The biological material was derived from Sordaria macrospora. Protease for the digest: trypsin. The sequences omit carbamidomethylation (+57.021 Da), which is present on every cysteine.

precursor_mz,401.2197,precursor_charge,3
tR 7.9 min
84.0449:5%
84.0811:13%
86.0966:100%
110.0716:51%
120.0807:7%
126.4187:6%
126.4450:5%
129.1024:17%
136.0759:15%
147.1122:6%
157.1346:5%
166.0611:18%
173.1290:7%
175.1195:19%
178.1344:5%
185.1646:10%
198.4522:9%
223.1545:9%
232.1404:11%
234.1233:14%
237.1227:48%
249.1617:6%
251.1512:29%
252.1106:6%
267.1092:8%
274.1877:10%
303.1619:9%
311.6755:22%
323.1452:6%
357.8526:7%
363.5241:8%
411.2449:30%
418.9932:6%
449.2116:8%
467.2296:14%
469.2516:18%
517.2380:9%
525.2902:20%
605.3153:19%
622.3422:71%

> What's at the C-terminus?
Arginine [R].

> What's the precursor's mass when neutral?
1200.637 Da, found by subtracting 1.00728 from the m/z and multiplying the difference by 3.

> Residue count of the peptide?
10 residues long.

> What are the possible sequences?
LHESIPNHVR
P(correct): 99%
Alternative assignments: none close

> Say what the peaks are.
- immonium E-H2O, 84.04
- immonium L/I, 86.10
- immonium H, 110.07
- y1+, 175.12
- a2+, 223.15
- b2+, 251.15
- int NH, 252.11
- int HE, 267.11
- y2+, 274.19
- y5-NH3++, 303.16
- y5++, 311.68
- y9+++, 363.52
- y3+, 411.24
- b4-H2O+, 449.21
- b4+, 467.23
- y4+, 525.29
- y5-NH3+, 605.32
- y5+, 622.34